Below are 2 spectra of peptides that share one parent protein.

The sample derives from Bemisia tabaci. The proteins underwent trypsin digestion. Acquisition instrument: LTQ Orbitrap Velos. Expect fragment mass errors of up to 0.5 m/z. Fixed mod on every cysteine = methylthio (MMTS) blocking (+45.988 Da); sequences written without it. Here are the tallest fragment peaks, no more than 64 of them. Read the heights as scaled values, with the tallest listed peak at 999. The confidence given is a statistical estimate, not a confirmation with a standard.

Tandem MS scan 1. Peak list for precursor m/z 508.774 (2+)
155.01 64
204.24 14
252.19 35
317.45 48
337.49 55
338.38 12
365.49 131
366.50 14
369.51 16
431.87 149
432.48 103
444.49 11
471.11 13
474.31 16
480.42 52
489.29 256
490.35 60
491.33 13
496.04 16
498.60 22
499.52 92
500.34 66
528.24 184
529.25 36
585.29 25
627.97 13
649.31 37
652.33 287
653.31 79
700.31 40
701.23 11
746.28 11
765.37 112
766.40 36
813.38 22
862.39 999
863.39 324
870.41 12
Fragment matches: y5+ (489.29) | y6+ (652.33) | y7+ (765.37) | y8+ (862.39) | y8++ (431.87) | y9++ (480.42) | b2+ (155.01) | b3+ (252.19) | b5+ (528.24) | b6+ (585.29) | b7+ (700.31) | b8+ (813.38) | b9+ (870.41) | prec-H2O++ (499.52) | y5+ iso1 (490.35) | b5+ iso1 (529.25) | y6+ iso1 (653.31) | b7+ iso1 (701.23) | y7+ iso1 (766.40) | y8+ iso1 (863.39)
What it could be:
1. GPPLYGDLGK (99%)

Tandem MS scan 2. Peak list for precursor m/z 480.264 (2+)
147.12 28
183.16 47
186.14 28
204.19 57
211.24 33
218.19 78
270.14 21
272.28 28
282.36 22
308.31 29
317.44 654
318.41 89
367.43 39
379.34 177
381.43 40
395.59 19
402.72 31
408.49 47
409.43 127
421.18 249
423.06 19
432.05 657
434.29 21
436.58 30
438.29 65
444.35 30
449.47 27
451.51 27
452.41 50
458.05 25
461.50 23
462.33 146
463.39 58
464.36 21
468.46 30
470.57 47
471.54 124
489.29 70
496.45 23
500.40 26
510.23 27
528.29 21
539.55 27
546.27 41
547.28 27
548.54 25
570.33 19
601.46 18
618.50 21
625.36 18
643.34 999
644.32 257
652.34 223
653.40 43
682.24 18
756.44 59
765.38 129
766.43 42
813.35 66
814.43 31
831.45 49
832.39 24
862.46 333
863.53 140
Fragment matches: y1+ (147.12) | y2+ (204.19) | y5+ (489.29) | y6+ (652.34) | y7+ (765.38) | y8+ (862.46) | y8++ (432.05) | b3+ (308.31) | b5+ (528.29) | b6+ (643.34) | b7+ (756.44) | b8+ (813.35) | y2-H2O+ (186.14) | b5-H2O+ (510.23) | b6-H2O+ (625.36) | prec-H2O++ (471.54) | b6+ iso1 (644.32) | y6+ iso1 (653.40) | y7+ iso1 (766.43) | b8+ iso1 (814.43) | y8+ iso1 (863.53)
What it could be:
1. PPLYGDLGK (99%)

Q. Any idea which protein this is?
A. Voltage-dependent anion-selective channel (BEMITA_LOCUS10829, A0A9P0G139).

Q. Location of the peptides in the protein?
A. GPPLYGDLGK (11-20), PPLYGDLGK (12-20).

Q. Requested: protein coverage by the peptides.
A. Coverage = 10/290 residues = 3%.